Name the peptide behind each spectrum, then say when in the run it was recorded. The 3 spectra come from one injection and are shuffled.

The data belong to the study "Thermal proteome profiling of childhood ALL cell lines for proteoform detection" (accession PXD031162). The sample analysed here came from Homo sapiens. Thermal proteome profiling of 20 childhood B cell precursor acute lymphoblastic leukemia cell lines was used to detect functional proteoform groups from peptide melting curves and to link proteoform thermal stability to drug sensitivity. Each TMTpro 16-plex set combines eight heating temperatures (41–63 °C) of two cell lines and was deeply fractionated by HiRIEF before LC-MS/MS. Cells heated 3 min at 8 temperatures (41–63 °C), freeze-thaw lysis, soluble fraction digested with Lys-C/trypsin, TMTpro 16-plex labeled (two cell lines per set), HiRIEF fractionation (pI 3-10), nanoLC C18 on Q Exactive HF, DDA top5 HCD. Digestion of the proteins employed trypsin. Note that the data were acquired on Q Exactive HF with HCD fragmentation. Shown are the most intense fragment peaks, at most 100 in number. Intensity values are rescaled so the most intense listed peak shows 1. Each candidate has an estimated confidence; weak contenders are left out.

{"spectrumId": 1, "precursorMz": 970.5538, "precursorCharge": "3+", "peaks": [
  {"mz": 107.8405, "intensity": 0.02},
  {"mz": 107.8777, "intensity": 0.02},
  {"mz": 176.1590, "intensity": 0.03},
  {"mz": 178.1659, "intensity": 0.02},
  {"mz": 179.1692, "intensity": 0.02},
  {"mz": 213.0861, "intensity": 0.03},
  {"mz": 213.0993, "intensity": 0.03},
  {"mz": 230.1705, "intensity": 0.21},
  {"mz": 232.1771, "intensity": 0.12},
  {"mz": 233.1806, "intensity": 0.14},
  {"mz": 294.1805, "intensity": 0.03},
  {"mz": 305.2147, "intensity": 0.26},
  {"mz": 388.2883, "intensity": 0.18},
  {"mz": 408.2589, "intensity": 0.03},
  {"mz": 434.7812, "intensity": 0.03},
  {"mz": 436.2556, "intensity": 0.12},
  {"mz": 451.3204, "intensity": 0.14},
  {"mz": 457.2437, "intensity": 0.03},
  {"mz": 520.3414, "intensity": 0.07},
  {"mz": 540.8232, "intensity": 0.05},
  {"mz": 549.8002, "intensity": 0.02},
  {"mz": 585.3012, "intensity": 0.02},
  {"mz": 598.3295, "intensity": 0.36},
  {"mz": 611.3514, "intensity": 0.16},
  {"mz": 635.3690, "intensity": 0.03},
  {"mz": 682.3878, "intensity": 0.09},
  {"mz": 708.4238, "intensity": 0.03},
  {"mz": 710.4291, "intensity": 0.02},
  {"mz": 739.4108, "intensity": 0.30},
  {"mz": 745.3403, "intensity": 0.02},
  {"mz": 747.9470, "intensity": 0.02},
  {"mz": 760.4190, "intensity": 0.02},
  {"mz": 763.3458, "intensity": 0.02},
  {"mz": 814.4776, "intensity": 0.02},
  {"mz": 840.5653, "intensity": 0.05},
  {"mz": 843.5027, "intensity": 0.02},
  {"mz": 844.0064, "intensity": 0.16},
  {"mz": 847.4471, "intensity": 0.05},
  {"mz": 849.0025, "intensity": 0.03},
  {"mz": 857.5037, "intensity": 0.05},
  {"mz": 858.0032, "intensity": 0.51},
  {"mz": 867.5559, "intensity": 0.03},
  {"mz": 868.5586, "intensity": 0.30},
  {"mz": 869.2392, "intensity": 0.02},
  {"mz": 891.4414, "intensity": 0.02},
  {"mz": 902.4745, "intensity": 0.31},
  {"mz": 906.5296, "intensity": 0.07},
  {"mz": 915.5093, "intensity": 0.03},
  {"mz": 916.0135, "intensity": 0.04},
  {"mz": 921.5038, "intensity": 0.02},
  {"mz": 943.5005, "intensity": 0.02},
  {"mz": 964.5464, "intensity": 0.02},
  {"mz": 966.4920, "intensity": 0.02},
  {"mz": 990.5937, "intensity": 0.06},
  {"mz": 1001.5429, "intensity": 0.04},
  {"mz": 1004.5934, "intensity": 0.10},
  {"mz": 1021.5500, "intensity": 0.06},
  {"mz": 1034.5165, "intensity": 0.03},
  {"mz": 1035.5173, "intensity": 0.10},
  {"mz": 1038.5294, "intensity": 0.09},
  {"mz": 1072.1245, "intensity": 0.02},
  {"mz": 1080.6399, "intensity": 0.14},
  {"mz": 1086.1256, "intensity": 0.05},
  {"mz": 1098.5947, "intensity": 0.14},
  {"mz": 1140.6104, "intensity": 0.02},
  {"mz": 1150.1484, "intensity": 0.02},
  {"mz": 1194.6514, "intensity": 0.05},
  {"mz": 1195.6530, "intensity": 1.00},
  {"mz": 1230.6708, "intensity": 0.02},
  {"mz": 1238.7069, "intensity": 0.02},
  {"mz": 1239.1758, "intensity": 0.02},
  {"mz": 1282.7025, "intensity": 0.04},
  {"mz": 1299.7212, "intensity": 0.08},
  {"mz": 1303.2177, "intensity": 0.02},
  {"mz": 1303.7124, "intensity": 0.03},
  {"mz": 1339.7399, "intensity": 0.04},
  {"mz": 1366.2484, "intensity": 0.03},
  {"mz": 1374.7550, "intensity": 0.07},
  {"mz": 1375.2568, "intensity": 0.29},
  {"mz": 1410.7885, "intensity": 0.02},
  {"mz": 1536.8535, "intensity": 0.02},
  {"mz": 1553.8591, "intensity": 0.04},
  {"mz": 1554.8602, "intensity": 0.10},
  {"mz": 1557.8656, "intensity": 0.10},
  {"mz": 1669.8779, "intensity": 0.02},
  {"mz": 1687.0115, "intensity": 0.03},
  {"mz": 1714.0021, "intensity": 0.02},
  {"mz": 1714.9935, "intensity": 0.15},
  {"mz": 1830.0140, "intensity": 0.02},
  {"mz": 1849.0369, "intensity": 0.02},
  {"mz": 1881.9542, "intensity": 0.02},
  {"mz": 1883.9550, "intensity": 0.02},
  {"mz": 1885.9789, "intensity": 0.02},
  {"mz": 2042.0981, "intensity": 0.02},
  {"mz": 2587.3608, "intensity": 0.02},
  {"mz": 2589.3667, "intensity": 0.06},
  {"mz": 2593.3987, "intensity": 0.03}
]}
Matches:
- [+304.2071]-MK[+304.2071]PDDSK[+304.2071]PPVYGAC[+57.0215]K[+304.2071] - firm, 98%
Ions assigned:
y1: 451.3204
y2: 611.3514
y3: 682.3878
y4: 739.4108
y5: 902.4745
y6: 1001.5429
y7: 1098.5947
y7++: 549.8002
y9++: 814.4776
y11: 1830.0140
y11++: 915.5093
y13: 2042.0981
y13++: 1021.5500
b1: 436.2556
b2: 868.5586
b2++: 434.7812
b4: 1080.6399
b4++: 540.8232
b6: 1282.7025
b7: 1714.9935
b7++: 858.0032
b8++: 906.5296
b10++: 1004.5934
b11++: 1086.1256
b13++: 1150.1484
b7-H2O++: 849.0025
a1: 408.2589
a2: 840.5653
a7: 1687.0115
prec-H2O+++: 964.5464
int PD: 213.0861
int PPV: 294.1805
int PPVY: 457.2437
int SK[+304.2071]: 520.3414
int PPVYGA: 585.3012
int DSK[+304.2071]: 635.3690
int K[+304.2071]PDD: 760.4190
int PDDSK[+304.2071]: 847.4471
intact tag: 305.2147
y11++ isotope: 916.0135
Eluted at 38.3 min

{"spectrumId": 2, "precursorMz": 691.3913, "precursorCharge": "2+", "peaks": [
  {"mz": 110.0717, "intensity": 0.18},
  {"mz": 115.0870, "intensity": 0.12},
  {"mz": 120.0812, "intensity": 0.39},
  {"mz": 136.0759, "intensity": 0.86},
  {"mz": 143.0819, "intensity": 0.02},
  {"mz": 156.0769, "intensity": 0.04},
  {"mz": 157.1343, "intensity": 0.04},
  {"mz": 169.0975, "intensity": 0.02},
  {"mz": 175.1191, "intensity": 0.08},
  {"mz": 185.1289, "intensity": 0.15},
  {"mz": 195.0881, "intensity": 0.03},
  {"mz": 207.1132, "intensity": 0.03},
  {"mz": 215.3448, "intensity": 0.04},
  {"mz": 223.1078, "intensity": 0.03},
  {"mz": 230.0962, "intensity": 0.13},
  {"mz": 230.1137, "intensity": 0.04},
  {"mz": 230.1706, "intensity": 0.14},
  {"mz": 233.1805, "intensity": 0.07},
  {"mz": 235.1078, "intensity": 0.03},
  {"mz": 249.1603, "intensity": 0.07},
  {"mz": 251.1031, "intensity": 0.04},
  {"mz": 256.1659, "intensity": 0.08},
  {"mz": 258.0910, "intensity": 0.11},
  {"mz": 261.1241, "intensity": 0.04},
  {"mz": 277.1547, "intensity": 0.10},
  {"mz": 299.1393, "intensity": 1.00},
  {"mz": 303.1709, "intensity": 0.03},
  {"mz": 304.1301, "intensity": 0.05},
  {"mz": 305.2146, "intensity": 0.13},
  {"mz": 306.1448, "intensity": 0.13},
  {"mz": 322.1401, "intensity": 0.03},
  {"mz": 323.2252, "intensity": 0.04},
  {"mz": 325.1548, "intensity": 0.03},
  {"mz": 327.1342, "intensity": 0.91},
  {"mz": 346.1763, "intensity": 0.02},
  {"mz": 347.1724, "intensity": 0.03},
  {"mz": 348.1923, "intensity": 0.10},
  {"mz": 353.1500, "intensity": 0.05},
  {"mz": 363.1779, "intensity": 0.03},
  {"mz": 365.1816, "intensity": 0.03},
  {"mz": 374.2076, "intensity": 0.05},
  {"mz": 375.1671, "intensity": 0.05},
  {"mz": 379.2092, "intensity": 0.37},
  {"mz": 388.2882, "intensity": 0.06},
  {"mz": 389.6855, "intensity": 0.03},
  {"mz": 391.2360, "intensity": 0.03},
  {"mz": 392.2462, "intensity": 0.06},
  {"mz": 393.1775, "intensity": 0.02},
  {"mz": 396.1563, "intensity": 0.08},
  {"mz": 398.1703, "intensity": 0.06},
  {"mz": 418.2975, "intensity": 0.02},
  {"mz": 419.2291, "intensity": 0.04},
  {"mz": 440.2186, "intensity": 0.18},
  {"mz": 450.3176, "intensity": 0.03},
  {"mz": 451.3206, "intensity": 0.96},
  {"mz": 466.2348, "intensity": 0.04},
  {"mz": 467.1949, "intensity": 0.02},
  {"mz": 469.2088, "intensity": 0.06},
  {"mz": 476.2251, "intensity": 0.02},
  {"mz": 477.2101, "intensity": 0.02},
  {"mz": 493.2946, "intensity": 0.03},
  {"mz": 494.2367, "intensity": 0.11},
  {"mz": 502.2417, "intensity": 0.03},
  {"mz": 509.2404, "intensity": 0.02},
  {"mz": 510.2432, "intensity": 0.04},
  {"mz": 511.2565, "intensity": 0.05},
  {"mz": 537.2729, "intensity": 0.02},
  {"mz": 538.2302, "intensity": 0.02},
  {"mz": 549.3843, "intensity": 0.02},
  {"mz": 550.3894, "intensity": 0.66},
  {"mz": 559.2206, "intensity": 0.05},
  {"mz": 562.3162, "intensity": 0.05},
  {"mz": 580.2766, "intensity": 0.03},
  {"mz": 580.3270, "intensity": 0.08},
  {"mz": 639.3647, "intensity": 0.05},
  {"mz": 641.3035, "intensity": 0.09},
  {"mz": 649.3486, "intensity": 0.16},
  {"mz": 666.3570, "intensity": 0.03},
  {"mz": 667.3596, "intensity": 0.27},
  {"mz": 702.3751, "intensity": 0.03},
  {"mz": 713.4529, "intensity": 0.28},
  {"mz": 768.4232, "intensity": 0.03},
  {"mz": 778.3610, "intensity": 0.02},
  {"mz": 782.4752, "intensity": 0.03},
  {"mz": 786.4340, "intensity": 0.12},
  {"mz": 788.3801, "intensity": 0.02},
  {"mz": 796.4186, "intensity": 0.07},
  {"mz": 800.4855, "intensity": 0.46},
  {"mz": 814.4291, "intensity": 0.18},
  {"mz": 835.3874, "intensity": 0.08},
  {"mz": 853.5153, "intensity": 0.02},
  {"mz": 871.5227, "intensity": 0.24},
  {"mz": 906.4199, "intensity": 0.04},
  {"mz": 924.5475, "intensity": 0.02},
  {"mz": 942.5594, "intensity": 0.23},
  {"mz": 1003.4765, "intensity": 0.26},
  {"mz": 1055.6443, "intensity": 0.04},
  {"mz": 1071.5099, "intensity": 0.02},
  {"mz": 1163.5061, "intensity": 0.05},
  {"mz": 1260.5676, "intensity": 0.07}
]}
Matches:
- YYIAASYVK[+304.2071] - firm, 99%
Ions assigned:
y1: 451.3206
y2: 550.3894
y3: 713.4529
y4: 800.4855
y5: 871.5227
y6: 942.5594
y7: 1055.6443
b2: 327.1342
b3: 440.2186
b4: 511.2565
y4-H2O: 782.4752
y5-H2O: 853.5153
y6-H2O: 924.5475
a2: 299.1393
int AA-CO: 115.0870
int AA: 143.0819
int IA-CO: 157.1343
int IA: 185.1289
int SY-CO: 223.1078
int AAS: 230.1137
int YI-CO: 249.1603
int SY: 251.1031
int IAA: 256.1659
int YI: 277.1547
int ASY-H2O: 304.1301
int ASY: 322.1401
int YIA: 348.1923
int AASY: 393.1775
int YIAA: 419.2291
Imm-Y: 136.0759
intact tag: 305.2146
Eluted at 44.5 min

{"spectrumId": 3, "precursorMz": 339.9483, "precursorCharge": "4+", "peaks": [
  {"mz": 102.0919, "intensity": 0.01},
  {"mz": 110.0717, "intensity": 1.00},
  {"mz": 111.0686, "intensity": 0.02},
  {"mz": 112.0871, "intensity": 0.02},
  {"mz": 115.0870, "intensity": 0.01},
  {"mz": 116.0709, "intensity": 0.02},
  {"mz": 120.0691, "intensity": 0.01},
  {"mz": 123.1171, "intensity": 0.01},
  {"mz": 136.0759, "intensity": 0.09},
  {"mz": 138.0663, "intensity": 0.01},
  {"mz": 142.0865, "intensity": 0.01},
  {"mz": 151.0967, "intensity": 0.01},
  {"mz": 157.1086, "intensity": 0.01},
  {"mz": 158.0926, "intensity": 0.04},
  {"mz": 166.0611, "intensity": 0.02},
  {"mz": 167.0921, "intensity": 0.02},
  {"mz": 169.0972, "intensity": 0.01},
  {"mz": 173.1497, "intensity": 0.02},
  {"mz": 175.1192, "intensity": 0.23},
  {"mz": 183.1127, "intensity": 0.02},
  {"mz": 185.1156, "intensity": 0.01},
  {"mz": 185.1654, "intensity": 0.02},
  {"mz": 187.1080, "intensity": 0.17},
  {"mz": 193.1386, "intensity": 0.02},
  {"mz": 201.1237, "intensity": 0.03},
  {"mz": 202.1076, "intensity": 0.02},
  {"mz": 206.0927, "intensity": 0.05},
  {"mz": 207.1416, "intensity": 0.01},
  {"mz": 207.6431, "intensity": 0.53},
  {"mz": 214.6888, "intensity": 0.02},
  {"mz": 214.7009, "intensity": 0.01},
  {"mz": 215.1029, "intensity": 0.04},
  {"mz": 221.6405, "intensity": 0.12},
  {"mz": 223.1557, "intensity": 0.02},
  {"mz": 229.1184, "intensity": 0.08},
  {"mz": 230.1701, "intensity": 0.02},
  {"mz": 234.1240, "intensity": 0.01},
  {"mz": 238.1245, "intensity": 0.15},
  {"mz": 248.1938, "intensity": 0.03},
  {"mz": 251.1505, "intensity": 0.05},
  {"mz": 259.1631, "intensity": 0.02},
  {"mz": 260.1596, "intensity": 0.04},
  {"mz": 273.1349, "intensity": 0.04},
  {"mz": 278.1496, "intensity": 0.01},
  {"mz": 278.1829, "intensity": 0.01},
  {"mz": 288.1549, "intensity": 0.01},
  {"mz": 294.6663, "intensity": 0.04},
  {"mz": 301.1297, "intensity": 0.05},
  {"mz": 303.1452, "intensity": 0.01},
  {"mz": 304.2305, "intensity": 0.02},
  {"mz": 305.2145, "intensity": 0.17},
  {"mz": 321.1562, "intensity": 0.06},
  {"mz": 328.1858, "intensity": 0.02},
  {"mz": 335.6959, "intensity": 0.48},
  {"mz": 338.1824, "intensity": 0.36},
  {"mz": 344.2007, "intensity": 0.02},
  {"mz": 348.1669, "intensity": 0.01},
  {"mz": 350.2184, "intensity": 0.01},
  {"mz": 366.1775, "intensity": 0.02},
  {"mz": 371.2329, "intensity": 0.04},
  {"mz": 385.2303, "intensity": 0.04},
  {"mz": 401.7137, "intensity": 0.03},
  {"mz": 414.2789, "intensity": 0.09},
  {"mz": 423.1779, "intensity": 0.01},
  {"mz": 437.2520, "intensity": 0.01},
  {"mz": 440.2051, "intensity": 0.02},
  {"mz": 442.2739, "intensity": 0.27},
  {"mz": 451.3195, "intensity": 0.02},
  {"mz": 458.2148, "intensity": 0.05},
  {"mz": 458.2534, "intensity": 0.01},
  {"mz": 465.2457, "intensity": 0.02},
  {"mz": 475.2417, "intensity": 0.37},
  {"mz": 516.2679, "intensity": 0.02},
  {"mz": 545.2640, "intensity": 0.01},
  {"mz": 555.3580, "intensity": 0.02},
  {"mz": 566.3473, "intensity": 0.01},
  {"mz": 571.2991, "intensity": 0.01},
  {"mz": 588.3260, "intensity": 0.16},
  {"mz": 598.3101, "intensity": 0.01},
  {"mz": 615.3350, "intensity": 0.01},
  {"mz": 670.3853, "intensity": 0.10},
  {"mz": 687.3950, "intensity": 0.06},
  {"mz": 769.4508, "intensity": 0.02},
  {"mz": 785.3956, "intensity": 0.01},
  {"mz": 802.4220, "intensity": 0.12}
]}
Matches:
- [+304.2071]-HIDVIHYR - firm, 99%
Ions assigned:
y1: 175.1192
y2: 338.1824
y3: 475.2417
y3++: 238.1245
y4: 588.3260
y4++: 294.6663
y5: 687.3950
y5++: 344.2007
y6: 802.4220
y6++: 401.7137
y7++: 458.2534
b1: 442.2739
b1++: 221.6405
b2: 555.3580
b2++: 278.1829
b3: 670.3853
b3++: 335.6959
b4: 769.4508
b4++: 385.2303
y1-H2O: 157.1086
y1-NH3: 158.0926
y2-NH3: 321.1562
y3-NH3: 458.2148
y4-NH3: 571.2991
y6-NH3: 785.3956
a1: 414.2789
int DV-CO: 187.1080
int ID-CO: 201.1237
int DV: 215.1029
int IH-CO: 223.1557
int ID: 229.1184
int IH: 251.1505
int HY-CO: 273.1349
int HY: 301.1297
int IDV: 328.1858
int VIH: 350.2184
int DVIH: 465.2457
Imm-H: 110.0717
Imm-R-NH3: 112.0871
Imm-Y: 136.0759
intact tag: 305.2145
Eluted at 29.6 min